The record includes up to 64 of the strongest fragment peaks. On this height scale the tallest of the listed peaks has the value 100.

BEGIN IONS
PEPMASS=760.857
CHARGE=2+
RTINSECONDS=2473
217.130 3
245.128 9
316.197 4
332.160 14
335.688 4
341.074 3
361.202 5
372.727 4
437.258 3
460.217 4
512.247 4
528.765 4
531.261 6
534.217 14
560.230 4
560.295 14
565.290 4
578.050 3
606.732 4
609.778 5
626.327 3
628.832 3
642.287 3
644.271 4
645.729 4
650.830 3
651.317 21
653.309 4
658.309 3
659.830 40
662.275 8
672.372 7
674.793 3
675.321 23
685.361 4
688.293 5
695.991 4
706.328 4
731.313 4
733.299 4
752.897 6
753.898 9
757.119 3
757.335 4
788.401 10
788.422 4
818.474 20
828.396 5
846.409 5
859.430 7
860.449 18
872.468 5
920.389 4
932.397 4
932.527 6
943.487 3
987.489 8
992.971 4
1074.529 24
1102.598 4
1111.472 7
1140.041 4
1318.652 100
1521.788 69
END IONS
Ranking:
#1 SDPFSQALDQAWR | near certain
Modified residues: none; Calculated monoisotopic mass: 1519.7056 Da; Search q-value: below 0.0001; Species: Caulobacter vibrioides; Observed mass: 1519.699 Da; Stretches of unproven order: S1-D2, P3-F4, Q10-A11, W12-R13
Interpreted peaks: 1318.652 y11; 659.830 y11^2+; 1074.529 y9; 675.321 y5; 651.317 y11-NH3^2+; 560.295 y4; 534.217 b5; 332.160 internal PFS; 788.401 y6; 245.128 internal PF; 987.489 y8; 662.275 b6; 859.430 y7; 828.396 b8-H2O; 846.409 b8; 361.202 y2; 644.271 b6-H2O; 528.765 y9-H2O^2+; 460.217 internal PFSQ; 650.830 y11-H2O^2+

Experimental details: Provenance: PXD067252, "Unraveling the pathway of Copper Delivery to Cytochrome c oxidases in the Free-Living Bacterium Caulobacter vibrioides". The analysed material came from Caulobacter vibrioides NA1000. Sample conditions: strain: NA1000; material: whole cells. The proteins were cleaved with trypsin. MS used: timsTOF Pro.